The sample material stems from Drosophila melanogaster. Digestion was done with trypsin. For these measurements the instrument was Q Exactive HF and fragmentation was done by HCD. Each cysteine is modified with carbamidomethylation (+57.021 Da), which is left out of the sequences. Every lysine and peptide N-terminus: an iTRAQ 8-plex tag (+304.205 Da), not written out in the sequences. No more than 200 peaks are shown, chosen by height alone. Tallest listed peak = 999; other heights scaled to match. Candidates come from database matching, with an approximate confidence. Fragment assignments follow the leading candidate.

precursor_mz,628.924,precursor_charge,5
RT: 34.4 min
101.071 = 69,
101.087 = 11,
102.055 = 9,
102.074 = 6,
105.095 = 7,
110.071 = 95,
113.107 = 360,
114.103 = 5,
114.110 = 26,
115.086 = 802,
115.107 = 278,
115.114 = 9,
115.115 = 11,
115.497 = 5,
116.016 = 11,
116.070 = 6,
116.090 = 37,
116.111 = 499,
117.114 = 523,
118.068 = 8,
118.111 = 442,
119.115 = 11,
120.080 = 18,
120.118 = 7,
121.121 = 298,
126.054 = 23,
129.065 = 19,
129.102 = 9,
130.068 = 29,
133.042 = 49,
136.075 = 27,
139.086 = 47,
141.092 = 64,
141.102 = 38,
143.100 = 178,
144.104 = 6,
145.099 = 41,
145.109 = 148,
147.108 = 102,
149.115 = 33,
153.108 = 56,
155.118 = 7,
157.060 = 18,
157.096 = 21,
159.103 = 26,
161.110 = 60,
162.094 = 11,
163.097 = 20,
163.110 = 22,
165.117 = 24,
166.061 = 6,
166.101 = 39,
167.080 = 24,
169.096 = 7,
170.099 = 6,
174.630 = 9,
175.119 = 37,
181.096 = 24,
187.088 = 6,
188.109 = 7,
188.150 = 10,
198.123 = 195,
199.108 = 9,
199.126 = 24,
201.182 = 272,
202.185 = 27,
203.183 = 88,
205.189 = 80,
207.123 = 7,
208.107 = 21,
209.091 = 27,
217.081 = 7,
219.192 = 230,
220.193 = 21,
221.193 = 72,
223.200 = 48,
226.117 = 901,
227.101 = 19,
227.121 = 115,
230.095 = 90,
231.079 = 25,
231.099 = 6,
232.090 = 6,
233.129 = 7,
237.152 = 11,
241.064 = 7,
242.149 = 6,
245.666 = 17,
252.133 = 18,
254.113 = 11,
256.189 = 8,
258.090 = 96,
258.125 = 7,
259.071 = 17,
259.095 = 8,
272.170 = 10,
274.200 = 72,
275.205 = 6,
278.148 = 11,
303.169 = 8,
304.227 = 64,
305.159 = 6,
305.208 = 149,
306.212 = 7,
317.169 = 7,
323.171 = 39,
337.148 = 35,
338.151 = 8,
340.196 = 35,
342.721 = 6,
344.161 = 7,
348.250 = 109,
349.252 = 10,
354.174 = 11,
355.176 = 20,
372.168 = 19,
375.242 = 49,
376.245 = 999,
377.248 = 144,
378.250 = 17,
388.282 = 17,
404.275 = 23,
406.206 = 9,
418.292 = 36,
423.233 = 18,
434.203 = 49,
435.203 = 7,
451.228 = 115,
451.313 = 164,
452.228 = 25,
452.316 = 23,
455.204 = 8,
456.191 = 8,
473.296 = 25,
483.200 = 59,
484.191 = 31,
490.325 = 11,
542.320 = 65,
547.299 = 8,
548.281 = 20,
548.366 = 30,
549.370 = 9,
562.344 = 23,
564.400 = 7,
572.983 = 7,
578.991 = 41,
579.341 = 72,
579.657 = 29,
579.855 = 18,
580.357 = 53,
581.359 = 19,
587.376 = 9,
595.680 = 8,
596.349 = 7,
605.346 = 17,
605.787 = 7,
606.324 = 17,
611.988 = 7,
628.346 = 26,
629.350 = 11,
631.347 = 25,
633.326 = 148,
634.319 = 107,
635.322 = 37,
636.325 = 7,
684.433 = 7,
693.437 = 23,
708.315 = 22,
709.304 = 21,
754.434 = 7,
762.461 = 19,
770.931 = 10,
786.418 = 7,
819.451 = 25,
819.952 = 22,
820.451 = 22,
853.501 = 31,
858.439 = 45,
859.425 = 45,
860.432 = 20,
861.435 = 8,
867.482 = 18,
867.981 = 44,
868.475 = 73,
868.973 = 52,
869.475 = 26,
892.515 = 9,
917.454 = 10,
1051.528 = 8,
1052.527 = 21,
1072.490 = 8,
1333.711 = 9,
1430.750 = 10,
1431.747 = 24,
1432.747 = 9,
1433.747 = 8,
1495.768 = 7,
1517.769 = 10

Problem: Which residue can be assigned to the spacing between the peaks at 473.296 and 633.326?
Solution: Gap: 160.030 | Match: cysteine (C) with carbamidomethylation | Residue mass: 160.031

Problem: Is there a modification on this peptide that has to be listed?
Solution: Yes. Present: phosphorylation on S16.

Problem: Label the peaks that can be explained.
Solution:
Imm-Q 101.071
Imm-E 102.055
Imm-Q iso1 102.074
tag reporter 113.107
tag reporter 114.103
tag reporter 114.110
tag reporter 115.107
tag reporter 115.114
tag reporter 115.115
tag reporter 116.111
tag reporter 117.114
tag reporter 118.111
tag reporter 119.115
tag reporter 120.118
tag reporter 121.121
Imm-C(cam) 133.042
internal-PPG 252.133
intact tag 305.208
intact tag iso1 306.212
internal-PQP 323.171
a1 348.250
a1 iso1 349.252
internal-QPQ 354.174
b1 376.245
b1 iso1 377.248
b1 iso2 378.250
internal-PQPQ 451.228
y1 451.313
internal-PQPQ iso1 452.228
y1 iso1 452.316
b2 473.296
internal-PCPQ 483.200
internal-PQPQP 548.281
y2-H2O 562.344
y2 580.357
y2 iso1 581.359
internal-PGK 587.376
b3 633.326
y3 693.437
y4-H3PO4 762.461
y8-H3PO4++ 770.931
y9-H3PO4++ 819.451
y9-H3PO4++ iso1 819.952
y9-H3PO4++ iso2 820.451
b5 858.439
y10-H3PO4++ 867.981
y10-H3PO4++ iso1 868.475
y10-H3PO4++ iso2 868.973
y10-H3PO4++ iso3 869.475
y6-H3PO4 1051.528

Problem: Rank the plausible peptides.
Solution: APCPQPQPQPPGKCES[+79.9663]LEK - confident

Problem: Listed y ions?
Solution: y1, y2 and y3.